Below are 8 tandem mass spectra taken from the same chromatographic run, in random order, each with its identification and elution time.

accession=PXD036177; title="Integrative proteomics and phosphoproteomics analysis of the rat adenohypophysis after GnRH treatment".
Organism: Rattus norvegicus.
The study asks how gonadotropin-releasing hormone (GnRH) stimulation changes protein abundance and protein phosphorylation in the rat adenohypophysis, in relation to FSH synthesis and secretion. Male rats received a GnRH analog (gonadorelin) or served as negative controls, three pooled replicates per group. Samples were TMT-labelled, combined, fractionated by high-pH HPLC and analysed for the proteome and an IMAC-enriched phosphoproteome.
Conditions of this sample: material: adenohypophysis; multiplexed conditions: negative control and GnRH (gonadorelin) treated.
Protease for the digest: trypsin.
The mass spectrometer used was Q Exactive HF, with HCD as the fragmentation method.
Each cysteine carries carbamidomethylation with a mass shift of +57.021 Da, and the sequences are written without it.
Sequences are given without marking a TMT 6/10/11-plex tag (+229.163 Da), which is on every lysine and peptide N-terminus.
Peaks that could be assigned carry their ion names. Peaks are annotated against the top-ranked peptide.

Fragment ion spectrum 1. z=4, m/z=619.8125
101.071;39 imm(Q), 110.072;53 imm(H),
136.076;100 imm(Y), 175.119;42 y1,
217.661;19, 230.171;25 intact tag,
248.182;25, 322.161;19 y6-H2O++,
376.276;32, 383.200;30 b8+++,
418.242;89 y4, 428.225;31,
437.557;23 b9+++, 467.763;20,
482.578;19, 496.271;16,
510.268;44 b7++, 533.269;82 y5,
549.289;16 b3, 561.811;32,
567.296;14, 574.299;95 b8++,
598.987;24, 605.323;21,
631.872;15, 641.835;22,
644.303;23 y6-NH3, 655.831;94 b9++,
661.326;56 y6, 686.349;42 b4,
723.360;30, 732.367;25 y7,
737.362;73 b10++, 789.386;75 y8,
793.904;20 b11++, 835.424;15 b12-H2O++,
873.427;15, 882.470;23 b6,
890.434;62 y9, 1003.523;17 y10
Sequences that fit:
1. MTSHPVHQYYLTGAQDGSVR 99%
RT: 24.3 min

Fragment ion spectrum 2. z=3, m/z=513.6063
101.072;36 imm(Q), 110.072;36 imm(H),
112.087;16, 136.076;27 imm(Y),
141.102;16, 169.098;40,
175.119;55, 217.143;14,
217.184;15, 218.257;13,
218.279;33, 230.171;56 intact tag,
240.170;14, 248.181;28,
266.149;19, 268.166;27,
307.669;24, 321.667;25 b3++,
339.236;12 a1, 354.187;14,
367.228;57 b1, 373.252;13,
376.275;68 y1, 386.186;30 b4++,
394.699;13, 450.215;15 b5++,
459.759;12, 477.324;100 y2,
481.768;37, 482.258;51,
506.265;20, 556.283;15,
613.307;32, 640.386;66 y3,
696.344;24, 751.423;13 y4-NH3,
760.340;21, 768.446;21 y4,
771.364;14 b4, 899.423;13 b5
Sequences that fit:
1. HM[Oxidation]QEQYTK 99%
RT: 11.4 min

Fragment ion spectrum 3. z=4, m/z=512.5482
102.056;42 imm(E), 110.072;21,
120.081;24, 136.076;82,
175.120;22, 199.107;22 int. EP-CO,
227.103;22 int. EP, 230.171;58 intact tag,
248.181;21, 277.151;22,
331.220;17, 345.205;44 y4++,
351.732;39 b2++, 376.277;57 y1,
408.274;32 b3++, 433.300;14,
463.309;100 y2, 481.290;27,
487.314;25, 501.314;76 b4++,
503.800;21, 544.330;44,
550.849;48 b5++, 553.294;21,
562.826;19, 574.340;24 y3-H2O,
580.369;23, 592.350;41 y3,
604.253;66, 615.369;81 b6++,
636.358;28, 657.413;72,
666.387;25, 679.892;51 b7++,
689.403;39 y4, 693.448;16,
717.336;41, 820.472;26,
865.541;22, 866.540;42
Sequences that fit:
1. KDIWVEEPESK 99%
RT: 36.4 min

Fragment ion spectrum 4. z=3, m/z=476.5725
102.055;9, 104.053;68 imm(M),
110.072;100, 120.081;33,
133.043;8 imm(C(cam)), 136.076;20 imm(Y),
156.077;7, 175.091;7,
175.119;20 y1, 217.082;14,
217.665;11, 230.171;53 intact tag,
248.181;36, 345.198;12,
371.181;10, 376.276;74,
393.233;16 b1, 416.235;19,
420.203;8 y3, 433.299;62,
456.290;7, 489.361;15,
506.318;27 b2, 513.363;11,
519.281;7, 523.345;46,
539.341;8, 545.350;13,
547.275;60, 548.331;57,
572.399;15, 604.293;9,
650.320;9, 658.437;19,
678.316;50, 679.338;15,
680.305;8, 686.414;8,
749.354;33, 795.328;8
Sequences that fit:
1. YLLNCDNMR 99%
RT: 34.2 min

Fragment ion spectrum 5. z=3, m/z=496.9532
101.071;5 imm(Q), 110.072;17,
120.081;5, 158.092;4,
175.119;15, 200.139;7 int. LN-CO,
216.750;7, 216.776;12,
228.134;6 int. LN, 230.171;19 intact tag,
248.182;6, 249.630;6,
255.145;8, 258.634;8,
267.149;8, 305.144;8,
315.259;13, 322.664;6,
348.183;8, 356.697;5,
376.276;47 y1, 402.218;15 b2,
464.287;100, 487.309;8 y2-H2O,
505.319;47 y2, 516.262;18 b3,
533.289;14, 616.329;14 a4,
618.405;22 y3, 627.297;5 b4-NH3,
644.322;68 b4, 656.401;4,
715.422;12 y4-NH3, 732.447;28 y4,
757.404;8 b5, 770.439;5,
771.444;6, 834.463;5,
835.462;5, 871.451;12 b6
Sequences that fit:
1. GDNQLNLEK 99%
RT: 29.1 min

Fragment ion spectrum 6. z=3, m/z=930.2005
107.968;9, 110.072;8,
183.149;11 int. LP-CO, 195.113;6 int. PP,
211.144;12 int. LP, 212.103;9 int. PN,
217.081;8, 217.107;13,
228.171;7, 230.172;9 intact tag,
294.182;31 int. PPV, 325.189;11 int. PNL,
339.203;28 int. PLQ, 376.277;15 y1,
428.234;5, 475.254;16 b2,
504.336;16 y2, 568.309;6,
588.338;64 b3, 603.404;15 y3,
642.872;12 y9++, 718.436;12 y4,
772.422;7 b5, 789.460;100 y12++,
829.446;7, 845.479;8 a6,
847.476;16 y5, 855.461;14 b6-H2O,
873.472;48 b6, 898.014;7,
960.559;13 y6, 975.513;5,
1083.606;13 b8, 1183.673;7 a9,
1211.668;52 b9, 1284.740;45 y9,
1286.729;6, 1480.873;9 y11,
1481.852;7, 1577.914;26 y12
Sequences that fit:
1. NMLPSTPLQPPVPNLLEDVQK 99%
RT: 52.3 min

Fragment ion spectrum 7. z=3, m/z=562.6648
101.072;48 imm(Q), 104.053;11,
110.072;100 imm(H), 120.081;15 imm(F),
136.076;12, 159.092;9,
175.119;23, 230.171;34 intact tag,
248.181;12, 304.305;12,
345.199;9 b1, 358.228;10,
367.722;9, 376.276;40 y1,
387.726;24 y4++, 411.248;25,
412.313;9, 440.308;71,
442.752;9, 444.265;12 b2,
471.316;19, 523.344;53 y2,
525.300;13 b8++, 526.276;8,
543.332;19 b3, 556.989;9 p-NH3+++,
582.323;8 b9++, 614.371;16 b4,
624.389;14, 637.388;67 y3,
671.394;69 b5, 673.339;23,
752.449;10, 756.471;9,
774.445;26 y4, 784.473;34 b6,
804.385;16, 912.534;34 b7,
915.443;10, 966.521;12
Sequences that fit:
1. DVVAGIQHNFK 99%
RT: 35.4 min

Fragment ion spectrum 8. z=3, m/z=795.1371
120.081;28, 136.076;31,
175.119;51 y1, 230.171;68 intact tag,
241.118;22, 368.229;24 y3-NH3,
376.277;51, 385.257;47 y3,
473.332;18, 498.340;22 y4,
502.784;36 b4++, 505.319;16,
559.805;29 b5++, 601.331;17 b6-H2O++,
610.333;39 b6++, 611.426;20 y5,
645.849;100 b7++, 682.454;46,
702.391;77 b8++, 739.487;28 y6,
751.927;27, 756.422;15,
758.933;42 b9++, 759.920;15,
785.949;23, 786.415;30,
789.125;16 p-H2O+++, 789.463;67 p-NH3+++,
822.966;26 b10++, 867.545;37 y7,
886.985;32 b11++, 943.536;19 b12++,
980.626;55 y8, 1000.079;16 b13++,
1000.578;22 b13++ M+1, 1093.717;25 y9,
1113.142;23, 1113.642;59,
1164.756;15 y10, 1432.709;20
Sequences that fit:
1. CKQENTAILQQLLPLR 99%
RT: 47.9 min